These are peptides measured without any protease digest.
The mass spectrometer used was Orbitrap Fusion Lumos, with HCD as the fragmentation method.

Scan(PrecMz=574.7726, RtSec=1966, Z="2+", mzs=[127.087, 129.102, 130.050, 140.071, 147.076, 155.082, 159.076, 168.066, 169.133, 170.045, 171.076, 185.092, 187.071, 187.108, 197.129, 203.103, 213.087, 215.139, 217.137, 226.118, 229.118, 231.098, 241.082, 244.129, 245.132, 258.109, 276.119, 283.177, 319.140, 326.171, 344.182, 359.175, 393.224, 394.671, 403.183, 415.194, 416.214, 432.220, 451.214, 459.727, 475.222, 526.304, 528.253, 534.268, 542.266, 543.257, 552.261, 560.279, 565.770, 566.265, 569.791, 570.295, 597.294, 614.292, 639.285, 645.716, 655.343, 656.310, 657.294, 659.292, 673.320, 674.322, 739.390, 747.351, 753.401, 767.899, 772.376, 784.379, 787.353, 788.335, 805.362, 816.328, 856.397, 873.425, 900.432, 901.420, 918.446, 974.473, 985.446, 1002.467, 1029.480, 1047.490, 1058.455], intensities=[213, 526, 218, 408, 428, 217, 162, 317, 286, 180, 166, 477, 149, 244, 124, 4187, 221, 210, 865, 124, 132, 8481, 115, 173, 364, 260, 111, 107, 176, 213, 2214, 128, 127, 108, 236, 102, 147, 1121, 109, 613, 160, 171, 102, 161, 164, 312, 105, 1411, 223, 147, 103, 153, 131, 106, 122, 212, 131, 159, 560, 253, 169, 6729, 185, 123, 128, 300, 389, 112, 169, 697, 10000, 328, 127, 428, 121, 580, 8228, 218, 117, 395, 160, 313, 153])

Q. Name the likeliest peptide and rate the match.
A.
* TEIMNQREQ - 99%

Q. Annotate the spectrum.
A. y1-NH3 (130.05); y1 (147.08); a2 (203.10); b2-H2O (213.09); internal IM-CO (217.14); b2 (231.10); internal IM (245.13); y2-H2O (258.11); y2 (276.12); b3-H2O (326.17); b3 (344.18); internal IMN (359.18); y6-NH3++ (394.67); y6++ (403.18); y3-NH3 (415.19); y3 (432.22); y7-NH3++ (451.21); y7++ (459.73); b4 (475.22); internal NQRE (528.25); y4-H2O (542.27); y4-NH3 (543.26); y4 (560.28); p-H2O++ (565.77); y5-H2O (656.31); y5-NH3 (657.29); y5 (674.32); y6-H2O (787.35); y6-NH3 (788.34); y6 (805.36); b7-NH3 (856.40); b7 (873.43); y7-H2O (900.43); y7-NH3 (901.42); y7 (918.45); a8 (974.47); b8-NH3 (985.45); b8 (1002.47); y8-H2O (1029.48); y8 (1047.49)

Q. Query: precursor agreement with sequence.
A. The error is +1.3 ppm relative to the theoretical m/z of 574.7719.